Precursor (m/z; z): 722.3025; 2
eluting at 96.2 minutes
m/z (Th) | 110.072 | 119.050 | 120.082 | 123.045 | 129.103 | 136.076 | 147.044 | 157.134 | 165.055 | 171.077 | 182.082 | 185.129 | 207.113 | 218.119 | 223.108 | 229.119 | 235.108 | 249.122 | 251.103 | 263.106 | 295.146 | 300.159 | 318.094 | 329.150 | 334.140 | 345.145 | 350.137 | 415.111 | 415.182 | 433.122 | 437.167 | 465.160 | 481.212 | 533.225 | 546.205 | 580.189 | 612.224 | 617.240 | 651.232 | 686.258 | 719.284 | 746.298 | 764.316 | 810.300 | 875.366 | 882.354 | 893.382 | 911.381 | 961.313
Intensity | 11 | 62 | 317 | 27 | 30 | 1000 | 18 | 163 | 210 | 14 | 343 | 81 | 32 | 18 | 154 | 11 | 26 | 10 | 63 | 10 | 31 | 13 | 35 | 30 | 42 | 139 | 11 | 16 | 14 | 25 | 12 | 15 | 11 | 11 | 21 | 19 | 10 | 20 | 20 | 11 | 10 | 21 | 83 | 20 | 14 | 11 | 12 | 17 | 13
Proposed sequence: ALDDSDFFTSYY (99%)
Molecular formula: C67H86N12O24
Theoretical neutral mass: 1442.5878 Da
Mass error: +1.8 ppm
Matched intensity: 78%
Bonds covered: 8 of 11
Protein match: Tetratricopeptide repeat protein 17 (TTC17, Q96AE7)
Residues: 288-299
Protein's organism: Homo sapiens
Ions assigned: y1+ 182.08, y2+ 345.15, y4+ 533.23, b2+ 185.13, b3+ 300.16, b4+ 415.18, b6+ 617.24, b7+ 764.32, b8+ 911.38, b7-H2O+ 746.30, a2+ 157.13, internal-SY-CO 223.11, internal-LD 229.12, internal-SY 251.10, internal-FF 295.15, internal-DDS 318.09, internal-SDF 350.14, internal-DDSD 433.12, internal-DSDF 465.16, immonium F 120.08, immonium Y 136.08

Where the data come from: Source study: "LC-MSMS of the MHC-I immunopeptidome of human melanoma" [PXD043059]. Organism: Homo sapiens. Experimental condition: extract: MHC class I immunoprecipitated peptides. The peptides were measured without protease digestion. Spectra from orbitrap.